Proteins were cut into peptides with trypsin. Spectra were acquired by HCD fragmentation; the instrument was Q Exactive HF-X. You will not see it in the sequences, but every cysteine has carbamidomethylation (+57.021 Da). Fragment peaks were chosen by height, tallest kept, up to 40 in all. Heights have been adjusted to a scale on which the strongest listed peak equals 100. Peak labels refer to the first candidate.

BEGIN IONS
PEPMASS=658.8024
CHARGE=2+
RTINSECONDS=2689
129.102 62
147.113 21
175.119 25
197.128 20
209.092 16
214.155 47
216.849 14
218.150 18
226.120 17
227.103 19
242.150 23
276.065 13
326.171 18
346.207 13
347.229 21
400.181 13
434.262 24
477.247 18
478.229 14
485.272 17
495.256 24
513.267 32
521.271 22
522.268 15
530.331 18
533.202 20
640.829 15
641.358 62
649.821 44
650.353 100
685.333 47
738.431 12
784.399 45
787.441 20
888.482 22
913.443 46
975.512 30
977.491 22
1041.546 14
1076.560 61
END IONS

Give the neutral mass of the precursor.
With 1.00728 as the proton mass, (m/z − 1.00728) × 2 = 1315.590 Da.

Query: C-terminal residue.
R = arginine.

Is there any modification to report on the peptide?
The answer is no.

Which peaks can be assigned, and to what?
175.119  y1
276.065  b2
521.271  y8++
522.268  y4
533.202  b4
685.333  y5
784.399  y6
913.443  y7
1041.546  y8

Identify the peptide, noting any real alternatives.
CDKEVYFAER
Confidence: 99%
Apparently also in the isolation window: QLTSTQEALQAK, 2+, precursor 659.36. Ions: y1 147.113, y2 218.150, b2 242.150, y3 346.207, y5 530.331, y8 888.482, y9 975.512, y10 1076.560